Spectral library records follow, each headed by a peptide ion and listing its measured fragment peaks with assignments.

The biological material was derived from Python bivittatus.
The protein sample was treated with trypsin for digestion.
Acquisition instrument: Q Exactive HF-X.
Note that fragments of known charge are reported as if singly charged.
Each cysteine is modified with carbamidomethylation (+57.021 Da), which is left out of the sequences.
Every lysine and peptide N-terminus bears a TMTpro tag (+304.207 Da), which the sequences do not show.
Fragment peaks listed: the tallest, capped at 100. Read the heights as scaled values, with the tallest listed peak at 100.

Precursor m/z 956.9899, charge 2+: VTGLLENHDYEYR
- 110.072, 4 "immonium H"
- 136.075, 1 "immonium Y"
- 158.092, 2 "y1-NH3"
- 173.149, 2
- 175.119, 14 "y1"
- 179.169, 2
- 230.170, 19
- 232.177, 3
- 233.180, 8
- 248.193, 1
- 304.230, 1
- 305.214, 19 "cleaved tag"
- 321.156, 4 "y2-NH3"
- 338.182, 29 "y2"
- 367.136, 1 "internal NHD"
- 376.288, 17 "a1"
- 388.288, 6
- 404.283, 33 "b1"
- 420.241, 20
- 451.320, 12
- 461.304, 2
- 467.225, 3 "y3"
- 505.331, 8 "b2"
- 539.315, 4
- 559.388, 2
- 562.352, 7 "b3"
- 567.310, 25
- 587.384, 11
- 630.288, 47 "y4"
- 638.383, 11
- 647.441, 4 "a4"
- 659.241, 1
- 661.457, 34
- 666.378, 35
- 675.436, 11 "b4"
- 728.289, 2 "y5-NH3"
- 745.315, 6 "y5"
- 788.520, 7 "b5"
- 797.521, 5
- 820.451, 1
- 837.478, 2
- 880.416, 2
- 882.374, 5 "y6"
- 917.562, 7 "b6"
- 948.485, 3 "prec-NH3(2+)"
- 980.393, 2
- 997.419, 8
- 1018.671, 2
- 1031.604, 5 "b7"
- 1087.696, 7
- 1092.617, 2
- 1092.714, 14
- 1096.632, 5
- 1125.460, 5 "y8"
- 1128.569, 2
- 1140.668, 2 "a8"
- 1150.779, 3
- 1168.663, 3 "b8"
- 1224.760, 3
- 1238.543, 7 "y9"
- 1247.832, 58
- 1252.754, 15
- 1266.672, 2 "b9-NH3"
- 1283.690, 16 "b9"
- 1346.902, 4
- 1352.627, 3
- 1409.651, 8
- 1420.675, 2
- 1446.755, 4 "b10"
- 1462.891, 2
- 1493.671, 2
- 1493.970, 3
- 1510.699, 23
- 1547.802, 1 "a11"
- 1575.793, 3 "b11"
- 1576.801, 6
- 1582.736, 1
- 1608.996, 2
- 1609.765, 3
- 1666.787, 1
- 1681.802, 4
- 1684.812, 4
- 1685.039, 1
- 1696.814, 3
- 1712.824, 2
- 1722.805, 2
- 1735.812, 7
- 1738.862, 2 "b12"
- 1739.827, 17
- 1752.832, 43
- 1753.062, 16
- 1757.848, 91
- 1758.077, 29
- 1784.842, 7
- 1853.938, 2
- 1869.949, 1
- 1896.190, 1
- 1896.949, 9
- 1913.200, 53
- 1913.973, 100
Certainty: 0.99

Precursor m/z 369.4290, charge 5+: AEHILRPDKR
- 110.072, 83 "immonium H"
- 112.087, 4 "immonium R-NH3"
- 115.052, 3
- 115.087, 3
- 116.071, 1
- 118.062, 2
- 120.069, 3
- 157.108, 2 "y1-H2O"
- 158.092, 2 "y1-NH3"
- 175.119, 10 "y1"
- 178.134, 1
- 187.960, 3
- 189.956, 3
- 197.944, 4
- 199.181, 3 "internal IL-CO"
- 210.712, 2
- 212.934, 4
- 215.955, 3
- 221.103, 5
- 223.155, 9 "internal HI-CO"
- 227.175, 2 "internal IL"
- 230.170, 3
- 248.194, 2
- 249.098, 6 "internal EH-H2O"
- 251.150, 5 "internal HI"
- 253.166, 6
- 267.109, 4 "internal EH"
- 270.192, 2 "internal LR"
- 291.931, 3
- 303.214, 2
- 303.713, 3
- 304.213, 100 "y2(2+)"
- 312.675, 2 "b3-H2O(2+)"
- 348.257, 14 "a1"
- 362.182, 2
- 365.827, 3 "prec-H2O(5+)"
- 366.027, 4 "prec-NH3(5+)"
- 375.248, 2
- 376.252, 56 "b1"
- 383.276, 3 "internal ILR"
- 388.288, 4
- 446.285, 4
- 448.287, 3
- 450.295, 2
- 451.299, 4
- 452.302, 10
- 464.278, 1
- 477.299, 10 "a2"
- 480.296, 2
- 482.272, 11 "internal LRPD"
- 504.291, 2
- 505.294, 50 "b2"
- 512.809, 2 "b6(2+)"
- 520.336, 3 "internal HILR"
- 523.369, 2
- 595.357, 25
- 596.349, 5
- 614.358, 5 "a3"
- 642.353, 26 "b3"
- 659.365, 3
- 664.380, 3
- 722.447, 2 "y3"
- 732.416, 17
- 755.436, 2 "b4"
- 819.502, 11 "y4"
- 841.995, 6
- 843.446, 4
- 857.513, 2
- 861.458, 7
- 928.551, 3
- 932.496, 4
- 933.567, 4
- 1041.633, 10
- 1046.651, 20
- 1071.660, 8 "y6-NH3"
- 1073.644, 3
- 1088.686, 15 "y6"
- 1160.667, 2
- 1166.684, 2
- 1177.691, 10
- 1182.710, 10
- 1201.770, 30 "y7"
- 1236.701, 6 "b8"
- 1289.719, 3
- 1294.740, 2
- 1306.732, 3
- 1311.752, 5
- 1321.802, 3 "y8-NH3"
- 1338.829, 42 "y8"
- 1378.772, 1
- 1382.788, 4
- 1449.861, 11 "y9-H2O"
- 1457.830, 2
- 1467.871, 9 "y9"
- 1477.859, 2
- 1538.908, 12
- 1593.931, 2
- 1610.943, 2
- 1613.952, 4
- 1668.978, 4
Certainty: 0.99

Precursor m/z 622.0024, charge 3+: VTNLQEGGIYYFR
- 110.072, 5
- 112.087, 1 "immonium R-NH3"
- 116.071, 1
- 120.081, 4 "immonium F"
- 136.076, 10 "immonium Y"
- 143.118, 4
- 158.093, 3 "y1-NH3"
- 169.061, 2
- 175.119, 15 "y1"
- 183.113, 4
- 188.648, 3
- 190.098, 2
- 198.088, 4 "internal TN-H2O"
- 200.140, 3 "internal NL-CO"
- 209.581, 2
- 212.103, 1
- 213.087, 2
- 216.098, 2 "internal TN"
- 228.134, 4 "internal NL"
- 230.114, 1 "internal QE-CO"
- 230.171, 3
- 233.180, 1
- 240.098, 3 "internal QE-H2O"
- 241.082, 5
- 242.150, 4 "internal LQ"
- 244.093, 2 "internal EGG"
- 244.164, 4
- 258.109, 4 "internal QE"
- 284.161, 6
- 299.139, 4 "internal YY-CO"
- 305.161, 8 "y2-NH3"
- 305.215, 6 "cleaved tag"
- 311.140, 2 "internal YF"
- 311.172, 4 "internal TNL-H2O"
- 322.188, 7 "y2"
- 323.225, 4
- 327.134, 3 "internal YY"
- 329.182, 3 "internal TNL"
- 339.167, 3
- 363.203, 2
- 376.288, 7 "a1"
- 391.198, 2 "internal GGIY"
- 403.280, 1
- 404.283, 35 "b1"
- 422.204, 1
- 422.248, 1
- 440.215, 4
- 451.321, 4
- 452.284, 1
- 461.304, 2
- 468.227, 5 "y3-NH3"
- 485.251, 11 "y3"
- 487.320, 8 "b2-H2O"
- 492.245, 1
- 502.229, 1
- 505.331, 17 "b2"
- 522.357, 1
- 526.268, 1
- 548.374, 2
- 564.405, 1
- 575.348, 3
- 591.380, 7 "a3"
- 601.363, 12 "b3-H2O"
- 618.371, 3
- 619.374, 100 "b3"
- 631.289, 3 "y4-NH3"
- 648.315, 30 "y4"
- 669.425, 2
- 687.436, 2
- 704.464, 8 "a4"
- 732.458, 31 "b4"
- 749.485, 1
- 761.399, 6 "y5"
- 818.421, 14 "y6"
- 843.492, 1 "b5-NH3"
- 858.416, 1 "y7-NH3"
- 860.517, 5 "b5"
- 875.442, 56 "y7"
- 986.473, 7 "y8-H2O"
- 989.560, 3 "b6"
- 1004.485, 48 "y8"
- 1086.575, 1 "b8-NH3"
- 1086.656, 3
- 1088.666, 1
- 1096.523, 1
- 1097.507, 5
- 1103.602, 3 "b8"
- 1114.533, 6 "y9-H2O"
- 1115.517, 11 "y9-NH3"
- 1132.543, 12 "y9"
- 1145.726, 2
- 1242.775, 9
Certainty: 0.99